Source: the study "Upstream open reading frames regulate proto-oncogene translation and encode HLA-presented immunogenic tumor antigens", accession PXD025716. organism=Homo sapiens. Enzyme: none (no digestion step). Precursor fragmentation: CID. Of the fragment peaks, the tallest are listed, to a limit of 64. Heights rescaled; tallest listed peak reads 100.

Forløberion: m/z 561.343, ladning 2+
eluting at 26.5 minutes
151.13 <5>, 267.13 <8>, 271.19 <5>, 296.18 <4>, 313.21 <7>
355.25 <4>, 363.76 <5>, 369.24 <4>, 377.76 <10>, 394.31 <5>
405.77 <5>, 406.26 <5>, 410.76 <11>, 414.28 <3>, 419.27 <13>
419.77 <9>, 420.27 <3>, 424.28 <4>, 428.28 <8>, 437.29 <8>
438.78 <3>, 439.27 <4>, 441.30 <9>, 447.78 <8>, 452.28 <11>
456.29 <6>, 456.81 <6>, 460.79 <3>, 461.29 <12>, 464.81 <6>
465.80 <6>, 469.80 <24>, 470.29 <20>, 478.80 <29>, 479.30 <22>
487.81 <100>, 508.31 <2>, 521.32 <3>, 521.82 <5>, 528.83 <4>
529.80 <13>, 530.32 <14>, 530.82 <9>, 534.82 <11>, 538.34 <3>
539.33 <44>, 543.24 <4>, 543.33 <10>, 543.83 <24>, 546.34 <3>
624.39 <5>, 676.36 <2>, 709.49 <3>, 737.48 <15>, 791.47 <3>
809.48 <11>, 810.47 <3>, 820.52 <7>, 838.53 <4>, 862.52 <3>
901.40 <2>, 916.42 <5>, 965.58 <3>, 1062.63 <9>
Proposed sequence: RRKSLLTTF
Match confidence: 0.99
Mods: none; Elemental formula: C50H88N16O13; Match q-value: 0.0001; Source protein: Terminal uridylyltransferase 7 (TUT7, Q5VYS8); Location: 1259-1267; Precursor neutral mass: 1120.671 Da
Fragment matches: 267.13 y2 | 296.18 b2-NH3 | 313.21 b2 | 369.24 b6-NH3^2+ | 377.76 b6^2+ | 419.27 b7-H2O^2+ | 419.77 b7-NH3^2+ | 424.28 b3-NH3 | 428.28 b7^2+ | 441.30 b3 | 469.80 b8-H2O^2+ | 470.29 b8-NH3^2+ | 478.80 b8^2+ | 624.39 b5-NH3 | 737.48 b6-NH3 | 791.47 y7-H2O | 809.48 y7 | 838.53 b7-NH3 | 965.58 y8